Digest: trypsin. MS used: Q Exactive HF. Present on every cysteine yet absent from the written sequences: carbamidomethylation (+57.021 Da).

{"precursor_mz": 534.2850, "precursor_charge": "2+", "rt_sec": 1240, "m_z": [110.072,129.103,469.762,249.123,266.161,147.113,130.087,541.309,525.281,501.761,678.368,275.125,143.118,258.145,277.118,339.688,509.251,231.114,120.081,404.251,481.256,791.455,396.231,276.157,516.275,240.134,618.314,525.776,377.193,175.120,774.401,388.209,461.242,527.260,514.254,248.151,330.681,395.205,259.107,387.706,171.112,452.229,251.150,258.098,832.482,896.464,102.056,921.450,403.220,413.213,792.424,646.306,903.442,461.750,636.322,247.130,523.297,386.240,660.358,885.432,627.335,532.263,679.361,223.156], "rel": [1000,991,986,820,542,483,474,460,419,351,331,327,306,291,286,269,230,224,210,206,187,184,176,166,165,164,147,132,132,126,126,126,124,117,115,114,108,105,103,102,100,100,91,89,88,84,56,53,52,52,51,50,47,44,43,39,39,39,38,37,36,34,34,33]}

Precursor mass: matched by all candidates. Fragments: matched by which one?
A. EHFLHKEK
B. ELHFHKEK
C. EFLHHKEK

The peptide is EFLHHKEK (C).

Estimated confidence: confident, 99%
Peak assignments:
a_1 102.056
Imm-H 110.072
Imm-F 120.081
y_1-H2O 129.103
y_1-NH3 130.087
y_1 147.113
internal-LH-CO 223.156
internal-HH-CO 247.130
a_2 249.123
internal-LH 251.150
y_2-H2O 258.145
b_2-H2O 259.107
internal-HK 266.161
internal-HH 275.125
y_2 276.157
b_2 277.118
y_5-H2O^2 330.681
y_5^2 339.688
internal-HKE-H2O 377.193
y_3-H2O 386.240
b_6-H2O^2 387.706
internal-LHH 388.209
internal-HKE 395.205
y_6^2 396.231
internal-HHK 403.220
y_3 404.251
b_7-H2O^2 452.229
y_7-NH3^2 461.242
y_7^2 469.762
b_4-H2O 509.251
y_4-H2O 523.297
precursor-H2O^2 525.281
precursor-NH3^2 525.776
b_4 527.260
internal-HHKE 532.263
y_4 541.309
b_5-H2O 646.306
y_5-H2O 660.358
y_5 678.368
b_6-H2O 774.401
y_6 791.455
b_6 792.424
b_7-H2O 903.442
b_7 921.450